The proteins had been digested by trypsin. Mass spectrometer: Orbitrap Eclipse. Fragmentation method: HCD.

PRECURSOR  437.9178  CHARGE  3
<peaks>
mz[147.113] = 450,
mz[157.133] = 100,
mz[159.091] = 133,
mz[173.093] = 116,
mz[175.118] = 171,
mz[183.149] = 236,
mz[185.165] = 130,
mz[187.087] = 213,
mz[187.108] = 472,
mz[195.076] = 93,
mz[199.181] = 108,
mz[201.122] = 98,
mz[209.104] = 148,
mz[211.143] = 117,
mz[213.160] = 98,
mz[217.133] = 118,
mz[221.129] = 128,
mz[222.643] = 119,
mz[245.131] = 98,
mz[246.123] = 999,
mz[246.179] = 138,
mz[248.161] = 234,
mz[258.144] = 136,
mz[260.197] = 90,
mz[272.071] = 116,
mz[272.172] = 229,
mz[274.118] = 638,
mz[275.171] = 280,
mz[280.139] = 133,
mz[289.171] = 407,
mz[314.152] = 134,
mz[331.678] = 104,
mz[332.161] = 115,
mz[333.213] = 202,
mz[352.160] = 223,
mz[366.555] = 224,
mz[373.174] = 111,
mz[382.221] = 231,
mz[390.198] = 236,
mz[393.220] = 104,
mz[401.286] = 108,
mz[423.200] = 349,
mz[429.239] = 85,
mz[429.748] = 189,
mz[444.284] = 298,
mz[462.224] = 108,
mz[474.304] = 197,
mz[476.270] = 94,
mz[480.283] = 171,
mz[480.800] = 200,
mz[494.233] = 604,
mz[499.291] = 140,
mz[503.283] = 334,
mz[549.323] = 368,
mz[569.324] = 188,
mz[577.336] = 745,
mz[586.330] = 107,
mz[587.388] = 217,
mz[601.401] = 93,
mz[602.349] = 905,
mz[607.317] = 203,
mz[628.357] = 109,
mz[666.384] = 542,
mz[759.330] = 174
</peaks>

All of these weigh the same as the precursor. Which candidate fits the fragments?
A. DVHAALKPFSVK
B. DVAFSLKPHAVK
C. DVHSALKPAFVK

A, peptide DVHAALKPFSVK. b and y ions matched to peaks: 12 for A, 4 for B and 5 for C.

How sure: secure
Peak labels: {"147.113": "y1", "246.179": "y2", "333.213": "y3", "480.283": "y4", "577.336": "y5", "289.171": "y5^2", "480.800": "y9^2", "549.323": "y10^2", "366.555": "y10^3", "352.160": "b3", "423.200": "b4", "494.233": "b5", "607.317": "b6", "187.108": "a2", "280.139": "internal HAA", "314.152": "internal PFS-H2O", "332.161": "internal PFS"}